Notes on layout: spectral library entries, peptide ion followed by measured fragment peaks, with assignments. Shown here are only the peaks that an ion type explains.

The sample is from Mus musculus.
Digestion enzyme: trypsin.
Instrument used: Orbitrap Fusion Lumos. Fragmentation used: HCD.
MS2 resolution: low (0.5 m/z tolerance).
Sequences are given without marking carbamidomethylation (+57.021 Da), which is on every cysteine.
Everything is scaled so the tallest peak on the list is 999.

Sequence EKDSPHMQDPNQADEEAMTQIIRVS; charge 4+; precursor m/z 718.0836
361.32	480	y3
474.36	558	y4
587.47	441	y5
685.33	289	b18+++
715.47	406	y6
797.60	397	b14++
816.53	458	y7
862.05	392	b15++
889.35	346	b23+++
926.53	999	b16++
953.15	313	b17-H2O++
962.07	829	b17++
1018.63	254	y9
1027.55	229	b18++
1068.51	166	b9
Match probability: 99%